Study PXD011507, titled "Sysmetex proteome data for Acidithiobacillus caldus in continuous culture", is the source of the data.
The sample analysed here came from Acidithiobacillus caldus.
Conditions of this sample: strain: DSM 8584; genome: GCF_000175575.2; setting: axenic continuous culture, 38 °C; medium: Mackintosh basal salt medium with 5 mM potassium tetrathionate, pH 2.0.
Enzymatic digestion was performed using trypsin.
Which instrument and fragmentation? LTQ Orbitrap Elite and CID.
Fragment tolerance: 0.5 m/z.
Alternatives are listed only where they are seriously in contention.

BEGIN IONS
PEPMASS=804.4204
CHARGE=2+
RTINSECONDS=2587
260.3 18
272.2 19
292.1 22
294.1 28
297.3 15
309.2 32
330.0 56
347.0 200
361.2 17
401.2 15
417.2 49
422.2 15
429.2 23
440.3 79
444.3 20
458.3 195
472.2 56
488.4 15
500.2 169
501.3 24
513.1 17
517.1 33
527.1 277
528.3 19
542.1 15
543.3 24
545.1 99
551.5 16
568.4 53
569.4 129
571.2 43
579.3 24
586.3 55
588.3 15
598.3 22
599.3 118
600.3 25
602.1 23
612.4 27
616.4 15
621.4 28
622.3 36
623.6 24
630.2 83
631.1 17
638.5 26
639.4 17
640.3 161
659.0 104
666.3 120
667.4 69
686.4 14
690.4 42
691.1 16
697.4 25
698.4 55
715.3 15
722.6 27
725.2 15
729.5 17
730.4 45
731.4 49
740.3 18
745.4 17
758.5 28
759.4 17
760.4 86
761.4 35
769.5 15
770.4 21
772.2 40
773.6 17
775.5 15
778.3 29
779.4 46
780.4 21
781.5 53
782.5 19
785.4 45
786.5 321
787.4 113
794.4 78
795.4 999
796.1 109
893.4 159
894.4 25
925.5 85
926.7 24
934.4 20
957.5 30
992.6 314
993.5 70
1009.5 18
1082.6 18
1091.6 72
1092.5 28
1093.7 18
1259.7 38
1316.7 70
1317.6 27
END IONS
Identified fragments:
| m/z | ion |
|---|---|
| 579.3 | y5 |
| 666.3 | y6 +S |
| 779.4 | y7 +I |
| 893.4 | y8 +N |
| 992.6 | y9 +V |
| 1091.6 | y10 +V |
| 1259.7 | y12 +PA |
| 630.2 | y12++ |
| 1316.7 | y13 +G |
| 659.0 | y13++ |
| 292.1 | b2 +QY |
| 517.1 | b5 +GPA |
| 429.2 | b4-NH3 |
| 500.2 | b5-NH3 |
| 598.3 | b6-H2O |
| 599.3 | b6-NH3 |
| 697.4 | b7-H2O |
| 698.4 | b7-NH3 |
| 925.5 | b9-NH3 |
| 795.4 | prec-H2O++ |
| 501.3 | b5-NH3 13C |
| 600.3 | b6-NH3 13C |
| 667.4 | y6 13C |
| 780.4 | y7 13C |
| 894.4 | y8 13C |
| 926.7 | b9-NH3 13C |
| 993.5 | y9 13C |
| 1092.5 | y10 13C |
| 1317.6 | y13 13C |
Top hit: QYGPAVVNISTTETK
Certainty: near certain, 99%
Theoretical neutral mass: 1606.8203 Da
Matched intensity: 46%
Cleavages seen: 8 of 14
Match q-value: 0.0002
From protein: Probable periplasmic serine endoprotease DegP-like (BAE27_02835, A0A1E7YQD3)
Position in protein: 52-66
Taxon: Acidithiobacillus caldus